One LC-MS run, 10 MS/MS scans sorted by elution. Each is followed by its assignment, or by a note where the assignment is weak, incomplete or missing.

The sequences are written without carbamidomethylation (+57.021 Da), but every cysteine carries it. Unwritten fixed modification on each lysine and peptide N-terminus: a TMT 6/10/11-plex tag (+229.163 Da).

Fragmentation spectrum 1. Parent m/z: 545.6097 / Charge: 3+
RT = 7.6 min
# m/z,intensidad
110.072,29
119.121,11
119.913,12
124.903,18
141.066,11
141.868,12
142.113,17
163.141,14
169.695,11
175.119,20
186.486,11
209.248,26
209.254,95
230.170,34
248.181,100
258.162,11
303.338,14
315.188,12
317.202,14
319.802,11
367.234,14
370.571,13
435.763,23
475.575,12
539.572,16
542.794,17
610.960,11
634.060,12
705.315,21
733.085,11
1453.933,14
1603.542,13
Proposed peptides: no peptide assigned

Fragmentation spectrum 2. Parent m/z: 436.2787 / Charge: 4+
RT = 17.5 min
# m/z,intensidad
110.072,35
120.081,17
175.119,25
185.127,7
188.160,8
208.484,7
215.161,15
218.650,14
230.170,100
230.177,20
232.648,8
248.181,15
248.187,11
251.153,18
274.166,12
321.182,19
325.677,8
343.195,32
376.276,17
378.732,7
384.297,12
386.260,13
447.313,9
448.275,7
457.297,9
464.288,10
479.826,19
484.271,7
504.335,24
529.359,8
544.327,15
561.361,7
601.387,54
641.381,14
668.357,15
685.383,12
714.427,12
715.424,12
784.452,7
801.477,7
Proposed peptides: unknown

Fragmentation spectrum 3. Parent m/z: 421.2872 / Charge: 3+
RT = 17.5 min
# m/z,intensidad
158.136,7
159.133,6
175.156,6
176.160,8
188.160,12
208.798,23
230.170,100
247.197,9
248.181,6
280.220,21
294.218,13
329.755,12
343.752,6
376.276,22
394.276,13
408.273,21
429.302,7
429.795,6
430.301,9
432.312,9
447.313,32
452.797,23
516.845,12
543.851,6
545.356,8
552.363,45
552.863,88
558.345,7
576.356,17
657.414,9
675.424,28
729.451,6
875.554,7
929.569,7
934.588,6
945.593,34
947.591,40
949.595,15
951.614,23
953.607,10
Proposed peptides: no confident match

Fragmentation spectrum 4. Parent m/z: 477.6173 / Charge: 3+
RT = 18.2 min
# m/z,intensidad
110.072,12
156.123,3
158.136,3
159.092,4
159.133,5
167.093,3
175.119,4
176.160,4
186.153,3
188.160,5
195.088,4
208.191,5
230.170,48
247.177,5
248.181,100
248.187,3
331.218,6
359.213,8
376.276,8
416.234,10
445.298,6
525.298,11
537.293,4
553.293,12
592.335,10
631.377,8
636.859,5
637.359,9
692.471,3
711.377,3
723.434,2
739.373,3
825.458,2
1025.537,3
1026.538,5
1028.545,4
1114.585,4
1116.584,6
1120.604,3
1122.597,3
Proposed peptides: not identified

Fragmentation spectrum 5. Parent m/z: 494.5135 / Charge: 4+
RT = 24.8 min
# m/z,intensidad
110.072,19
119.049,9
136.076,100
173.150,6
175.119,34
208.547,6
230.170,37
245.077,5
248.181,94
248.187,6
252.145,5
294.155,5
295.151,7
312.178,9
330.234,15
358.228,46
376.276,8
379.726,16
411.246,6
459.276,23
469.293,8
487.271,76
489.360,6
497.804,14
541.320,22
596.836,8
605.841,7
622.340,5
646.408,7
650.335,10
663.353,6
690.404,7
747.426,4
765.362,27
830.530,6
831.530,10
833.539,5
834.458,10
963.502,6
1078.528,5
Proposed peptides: none found

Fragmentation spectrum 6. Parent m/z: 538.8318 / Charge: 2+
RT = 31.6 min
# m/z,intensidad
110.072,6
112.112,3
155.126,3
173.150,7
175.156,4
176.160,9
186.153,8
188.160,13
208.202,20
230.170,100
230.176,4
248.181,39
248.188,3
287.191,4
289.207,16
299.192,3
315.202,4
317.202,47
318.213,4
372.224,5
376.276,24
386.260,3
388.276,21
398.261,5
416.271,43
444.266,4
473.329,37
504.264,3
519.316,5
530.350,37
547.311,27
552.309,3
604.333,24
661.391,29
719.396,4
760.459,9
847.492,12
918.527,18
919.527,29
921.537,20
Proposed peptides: unknown

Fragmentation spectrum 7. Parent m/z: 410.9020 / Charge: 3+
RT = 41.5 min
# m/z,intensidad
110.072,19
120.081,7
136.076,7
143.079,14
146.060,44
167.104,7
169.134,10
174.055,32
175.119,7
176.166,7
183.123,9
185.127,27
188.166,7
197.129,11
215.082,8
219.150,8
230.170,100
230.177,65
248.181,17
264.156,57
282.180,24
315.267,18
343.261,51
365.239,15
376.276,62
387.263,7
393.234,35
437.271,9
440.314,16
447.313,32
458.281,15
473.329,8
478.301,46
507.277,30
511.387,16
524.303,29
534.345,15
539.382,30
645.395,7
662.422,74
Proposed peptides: no reliable match

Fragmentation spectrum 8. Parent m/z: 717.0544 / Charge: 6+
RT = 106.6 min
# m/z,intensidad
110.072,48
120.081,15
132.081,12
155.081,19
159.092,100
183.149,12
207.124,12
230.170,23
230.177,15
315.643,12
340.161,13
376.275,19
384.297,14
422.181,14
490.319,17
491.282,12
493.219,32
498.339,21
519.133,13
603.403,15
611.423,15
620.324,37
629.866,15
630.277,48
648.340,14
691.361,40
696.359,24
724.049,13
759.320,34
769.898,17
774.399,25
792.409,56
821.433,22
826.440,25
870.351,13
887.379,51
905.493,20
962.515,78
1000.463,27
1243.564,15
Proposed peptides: no confident match

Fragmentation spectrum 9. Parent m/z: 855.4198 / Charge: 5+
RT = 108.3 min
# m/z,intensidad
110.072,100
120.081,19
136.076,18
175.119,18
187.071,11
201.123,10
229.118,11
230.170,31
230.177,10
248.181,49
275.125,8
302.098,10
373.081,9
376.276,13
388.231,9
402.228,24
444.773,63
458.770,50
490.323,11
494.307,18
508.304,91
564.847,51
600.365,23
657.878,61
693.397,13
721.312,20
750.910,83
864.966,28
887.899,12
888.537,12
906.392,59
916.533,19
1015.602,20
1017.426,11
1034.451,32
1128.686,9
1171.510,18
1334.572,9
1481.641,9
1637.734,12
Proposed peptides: unknown

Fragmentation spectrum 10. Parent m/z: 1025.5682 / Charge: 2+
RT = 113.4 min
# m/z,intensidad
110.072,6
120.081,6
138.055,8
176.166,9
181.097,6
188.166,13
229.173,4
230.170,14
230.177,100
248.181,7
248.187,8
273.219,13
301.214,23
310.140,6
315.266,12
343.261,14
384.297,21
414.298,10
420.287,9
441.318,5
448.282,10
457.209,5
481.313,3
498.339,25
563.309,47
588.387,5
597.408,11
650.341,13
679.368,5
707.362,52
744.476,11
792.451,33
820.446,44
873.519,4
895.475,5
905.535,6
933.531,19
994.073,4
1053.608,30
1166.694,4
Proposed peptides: not identified

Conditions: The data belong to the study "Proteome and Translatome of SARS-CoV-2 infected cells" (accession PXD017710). The material is from Homo sapiens. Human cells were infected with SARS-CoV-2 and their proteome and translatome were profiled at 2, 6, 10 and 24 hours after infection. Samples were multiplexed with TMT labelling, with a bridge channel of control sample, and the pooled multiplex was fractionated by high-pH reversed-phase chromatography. Experimental condition: run type: fraction series; material: cells; fraction: 6. The peptides come from proteins digested with trypsin. Instrument: Q Exactive HF; fragmentation: HCD.